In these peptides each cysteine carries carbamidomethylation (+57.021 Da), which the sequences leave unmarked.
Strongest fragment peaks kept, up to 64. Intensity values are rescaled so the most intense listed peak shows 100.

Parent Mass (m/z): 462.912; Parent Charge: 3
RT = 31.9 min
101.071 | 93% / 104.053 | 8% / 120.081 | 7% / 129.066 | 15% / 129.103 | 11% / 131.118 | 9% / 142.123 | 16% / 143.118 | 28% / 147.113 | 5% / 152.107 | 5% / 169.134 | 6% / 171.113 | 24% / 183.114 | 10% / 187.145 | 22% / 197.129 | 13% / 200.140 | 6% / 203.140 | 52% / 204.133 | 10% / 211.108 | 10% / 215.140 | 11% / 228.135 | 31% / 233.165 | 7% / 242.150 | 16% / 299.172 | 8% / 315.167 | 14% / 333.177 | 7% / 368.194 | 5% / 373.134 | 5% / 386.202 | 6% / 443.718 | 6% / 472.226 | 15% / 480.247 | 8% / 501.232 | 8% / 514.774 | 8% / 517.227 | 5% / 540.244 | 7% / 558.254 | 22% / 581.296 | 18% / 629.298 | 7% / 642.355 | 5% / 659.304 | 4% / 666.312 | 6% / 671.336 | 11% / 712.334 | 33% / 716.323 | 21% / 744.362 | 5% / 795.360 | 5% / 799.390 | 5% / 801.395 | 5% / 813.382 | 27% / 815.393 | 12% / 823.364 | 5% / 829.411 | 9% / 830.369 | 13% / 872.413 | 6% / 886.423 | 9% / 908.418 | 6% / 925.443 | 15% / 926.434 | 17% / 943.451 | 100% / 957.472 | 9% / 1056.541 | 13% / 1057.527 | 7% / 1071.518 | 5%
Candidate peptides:
1. INSAKDDAAGLQIA | very strong, 99%
PTMs: none; Chemical formula: C58H99N17O22; Bond coverage: 9 of 13; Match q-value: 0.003; From protein: Flagellin (fliC, Q884Y7); Measured neutral mass: 1385.714 Da; Peptide ends: one end was not made by the enzyme; Order taken from the database: I1-N2, K5-D7, I13-A14
Peak labels:
101.071 | 93% [immonium Q] / 104.053 | 8% [n/a] / 120.081 | 7% [n/a] / 129.066 | 15% [n/a] / 129.103 | 11% [n/a] / 131.118 | 9% [n/a] / 142.123 | 16% [n/a] / 143.118 | 28% [n/a] / 147.113 | 5% [n/a] / 152.107 | 5% [n/a] / 169.134 | 6% [n/a] / 171.113 | 24% [n/a] / 183.114 | 10% [n/a] / 187.145 | 22% [n/a] / 197.129 | 13% [n/a] / 200.140 | 6% [a2] / 203.140 | 52% [y2] / 204.133 | 10% [n/a] / 211.108 | 10% [b2-NH3] / 215.140 | 11% [n/a] / 228.135 | 31% [b2] / 233.165 | 7% [n/a] / 242.150 | 16% [int AGL] / 299.172 | 8% [int GLQ] / 315.167 | 14% [b3] / 333.177 | 7% [n/a] / 368.194 | 5% [b4-H2O] / 373.134 | 5% [int DDAA] / 386.202 | 6% [b4] / 443.718 | 6% [b9^2] / 472.226 | 15% [b10^2] / 480.247 | 8% [n/a] / 501.232 | 8% [n/a] / 514.774 | 8% [n/a] / 517.227 | 5% [n/a] / 540.244 | 7% [n/a] / 558.254 | 22% [n/a] / 581.296 | 18% [n/a] / 629.298 | 7% [n/a] / 642.355 | 5% [n/a] / 659.304 | 4% [n/a] / 666.312 | 6% [n/a] / 671.336 | 11% [n/a] / 712.334 | 33% [n/a] / 716.323 | 21% [n/a] / 744.362 | 5% [b7] / 795.360 | 5% [n/a] / 799.390 | 5% [n/a] / 801.395 | 5% [n/a] / 813.382 | 27% [n/a] / 815.393 | 12% [b8] / 823.364 | 5% [n/a] / 829.411 | 9% [n/a] / 830.369 | 13% [n/a] / 872.413 | 6% [n/a] / 886.423 | 9% [b9] / 908.418 | 6% [n/a] / 925.443 | 15% [b10-H2O] / 926.434 | 17% [b10-NH3] / 943.451 | 100% [b10] / 957.472 | 9% [n/a] / 1056.541 | 13% [b11] / 1057.527 | 7% [n/a] / 1071.518 | 5% [n/a]

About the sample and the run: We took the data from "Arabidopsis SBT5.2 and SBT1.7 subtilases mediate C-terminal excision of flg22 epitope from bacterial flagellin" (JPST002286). Recorded for this sample: organism: Arabidopsis thaliana; strain: Columbia; material: submerged culture medium; genotype: wild type; medium: B5 liquid medium with 1% sucrose; extract: Lys-C/trypsin digest. Proteins were cut into peptides with trypsin. The spectra come from Q Exactive, and fragmentation was by HCD.